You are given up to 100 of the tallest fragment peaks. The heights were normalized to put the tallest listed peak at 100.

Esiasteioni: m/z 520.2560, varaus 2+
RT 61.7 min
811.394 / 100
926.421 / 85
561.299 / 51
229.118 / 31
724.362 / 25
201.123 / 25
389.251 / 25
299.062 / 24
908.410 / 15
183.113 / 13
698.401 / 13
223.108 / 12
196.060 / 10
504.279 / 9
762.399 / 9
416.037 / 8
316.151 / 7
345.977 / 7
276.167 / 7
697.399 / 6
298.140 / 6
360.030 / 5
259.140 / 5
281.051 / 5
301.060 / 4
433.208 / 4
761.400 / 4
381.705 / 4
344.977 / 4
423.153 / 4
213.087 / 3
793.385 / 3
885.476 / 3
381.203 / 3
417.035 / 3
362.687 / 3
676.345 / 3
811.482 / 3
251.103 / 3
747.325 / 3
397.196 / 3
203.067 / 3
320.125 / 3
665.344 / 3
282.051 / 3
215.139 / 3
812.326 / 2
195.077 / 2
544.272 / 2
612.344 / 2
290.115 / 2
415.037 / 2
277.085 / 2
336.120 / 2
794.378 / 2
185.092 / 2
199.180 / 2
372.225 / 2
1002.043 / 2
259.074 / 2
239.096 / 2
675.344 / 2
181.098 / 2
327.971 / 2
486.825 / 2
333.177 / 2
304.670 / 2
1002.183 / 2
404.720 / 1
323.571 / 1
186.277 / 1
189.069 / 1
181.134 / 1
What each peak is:
mz,ion
276.167,y2 +TR
389.251,y3 +I
504.279,y4 +D
561.299,y5 +G
724.362,y6 +Y
362.687,y6²⁺
811.394,y7 +S
926.421,y8 +D
229.118,b2 +ID
316.151,b3 +S
259.140,y2-NH3
372.225,y3-NH3
544.272,y5-NH3
793.385,y7-H2O
397.196,y7-H2O²⁺
908.410,y8-H2O
298.140,b3-H2O
201.123,a2
203.067,int DS
215.139,int IT
223.108,int SY-CO
251.103,int SY
336.120,int YGD
423.153,int DSYG
Peptide call: IDSYGDITR [99%]
Modifications: none
Elemental formula: C44H70N12O17
Monoisotopic mass: 1038.4982 Da
Mass error: -0.7 ppm
Matched intensity: 69%
Bonds covered: 7 of 8
Protein match: Carbon-nitrogen hydrolase family protein (CT1510, Q8KCB4)
Residues: 278-286
Species: Chlorobaculum tepidum
Stretches of unproven order: T8-R9

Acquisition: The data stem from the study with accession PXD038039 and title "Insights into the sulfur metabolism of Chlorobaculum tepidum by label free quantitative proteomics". Origin (species): Chlorobaculum tepidum TLS. Experimental condition: material: whole cell lysate; time: 40 hours post incubation. Proteolysis: trypsin. Fragmentation by HCD.